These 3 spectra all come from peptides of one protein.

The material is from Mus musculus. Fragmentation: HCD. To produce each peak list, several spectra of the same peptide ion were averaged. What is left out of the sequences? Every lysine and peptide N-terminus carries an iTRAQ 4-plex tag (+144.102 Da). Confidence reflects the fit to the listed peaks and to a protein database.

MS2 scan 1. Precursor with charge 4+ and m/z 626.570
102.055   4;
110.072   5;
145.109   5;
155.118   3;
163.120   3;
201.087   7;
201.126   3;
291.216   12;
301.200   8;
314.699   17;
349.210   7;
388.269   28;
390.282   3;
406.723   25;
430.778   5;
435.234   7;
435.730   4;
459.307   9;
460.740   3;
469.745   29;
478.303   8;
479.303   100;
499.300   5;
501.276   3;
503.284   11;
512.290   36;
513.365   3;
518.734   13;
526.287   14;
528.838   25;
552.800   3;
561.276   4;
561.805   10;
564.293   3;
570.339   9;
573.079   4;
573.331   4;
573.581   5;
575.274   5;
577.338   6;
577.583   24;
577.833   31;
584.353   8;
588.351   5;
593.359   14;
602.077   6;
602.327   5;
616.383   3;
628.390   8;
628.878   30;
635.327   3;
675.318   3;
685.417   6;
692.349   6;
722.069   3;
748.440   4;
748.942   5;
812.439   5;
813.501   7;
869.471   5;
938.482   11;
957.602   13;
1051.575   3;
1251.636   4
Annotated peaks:
y1 +K: 291.216
y2 +P: 388.269
y3 +A: 459.307
y4 +E: 588.351
y5++ +K: 430.778
y6 +P: 957.602
y6++: 479.303
y7++ +V: 528.838
y8++ +E: 593.359
y9++ +A: 628.878
y10++ +L: 685.417
b3 +RLV: 513.365
b4 +D: 628.390
b4++: 314.699
y4-H2O: 570.339
y8-H2O++: 584.353
y12-H3PO4++: 748.440
b5-H3PO4++: 349.210
b6-H3PO4: 812.439
b6-H3PO4++: 406.723
b7-H3PO4: 869.471
b7-H3PO4++: 435.234
b8-H3PO4++: 518.734
b9-H3PO4++: 575.274
b11-H3PO4++: 675.318
p-H3PO4++++: 602.077
internal-AE: 201.087
internal-PKE: 499.300
E immonium: 102.055
cleaved tag: 145.109
b7-H3PO4++ 13C: 435.730
p-H3PO4++++ 13C: 602.327
y12-H3PO4++ 13C: 748.942
Plausible peptides: {"RLVDS[+79.9663]DGS[+79.9663]LAEVPKEAPK": "99%"}

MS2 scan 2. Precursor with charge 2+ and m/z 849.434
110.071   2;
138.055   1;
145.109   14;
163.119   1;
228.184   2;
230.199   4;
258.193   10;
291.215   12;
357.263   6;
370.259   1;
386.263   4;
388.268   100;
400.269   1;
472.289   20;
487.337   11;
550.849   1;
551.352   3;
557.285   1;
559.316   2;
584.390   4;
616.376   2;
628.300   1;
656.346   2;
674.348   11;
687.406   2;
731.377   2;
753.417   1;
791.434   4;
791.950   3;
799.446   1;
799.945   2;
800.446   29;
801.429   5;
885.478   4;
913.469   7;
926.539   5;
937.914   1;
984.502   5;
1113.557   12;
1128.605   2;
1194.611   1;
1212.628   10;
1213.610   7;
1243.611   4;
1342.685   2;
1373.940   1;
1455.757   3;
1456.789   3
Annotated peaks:
y1 +K: 291.215
y2 +P: 388.268
y3 +V: 487.337
y4 +E: 616.376
y5 +A: 687.406
b1 +L: 258.193
b2 +V: 357.263
b3 +D: 472.289
b4 +S: 559.316
b5 +D: 674.348
b6 +G: 731.377
y2-H2O: 370.259
y8-H3PO4: 926.539
y10-H3PO4: 1128.605
y11-H3PO4: 1243.611
y12-H3PO4: 1342.685
b5-H2O: 656.346
b8-H3PO4: 913.469
b9-H3PO4: 984.502
b10-H3PO4: 1113.557
b11-H3PO4: 1212.628
a1: 230.199
p-H3PO4++: 800.446
cleaved tag: 145.109
Plausible peptides: {"LVDSDGS[+79.9663]LAEVPK": "99%"}

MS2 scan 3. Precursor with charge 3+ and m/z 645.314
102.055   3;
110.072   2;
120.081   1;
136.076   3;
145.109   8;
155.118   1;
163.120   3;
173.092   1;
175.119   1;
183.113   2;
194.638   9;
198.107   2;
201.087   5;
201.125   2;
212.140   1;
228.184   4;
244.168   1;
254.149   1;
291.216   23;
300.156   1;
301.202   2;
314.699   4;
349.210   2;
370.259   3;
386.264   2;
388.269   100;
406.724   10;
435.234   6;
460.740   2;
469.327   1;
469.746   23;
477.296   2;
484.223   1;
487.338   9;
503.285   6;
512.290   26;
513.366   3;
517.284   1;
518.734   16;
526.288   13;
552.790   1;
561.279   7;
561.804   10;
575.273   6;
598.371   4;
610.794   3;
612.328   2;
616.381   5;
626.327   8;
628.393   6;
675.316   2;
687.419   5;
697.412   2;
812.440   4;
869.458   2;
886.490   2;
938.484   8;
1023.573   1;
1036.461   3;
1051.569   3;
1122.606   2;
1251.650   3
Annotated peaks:
y1 +K: 291.216
y2 +P: 388.269
y2++: 194.638
y3 +V: 487.338
y4 +E: 616.381
y5 +A: 687.419
b3 +RLV: 513.366
b4 +D: 628.393
b4++: 314.699
b7++ +S[+79.9663]DG: 484.223
y2-H2O: 370.259
y3-H2O: 469.327
y4-H2O: 598.371
y9-H2O++: 561.279
b5-H3PO4: 697.412
b5-H3PO4++: 349.210
b6-H3PO4: 812.440
b6-H3PO4++: 406.724
b7-H3PO4: 869.458
b7-H3PO4++: 435.234
b8-H3PO4: 1036.461
b8-H3PO4++: 518.734
b9-H3PO4++: 575.273
b10-H3PO4++: 610.794
b11-H3PO4++: 675.316
internal-AE-CO: 173.092
internal-AE: 201.087
internal-AEV: 300.156
E immonium: 102.055
cleaved tag: 145.109
Plausible peptides: {"RLVDS[+79.9663]DGS[+79.9663]LAEVPK": "99%"}

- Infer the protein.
  Metalloreductase STEAP3 (Steap3, Q8CI59).

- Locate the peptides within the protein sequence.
  RLVDSDGSLAEVPK (13-26), RLVDSDGSLAEVPKEAPK (13-30), LVDSDGSLAEVPK (14-26).

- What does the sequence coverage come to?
  4% coverage, from 18 of 488 residues.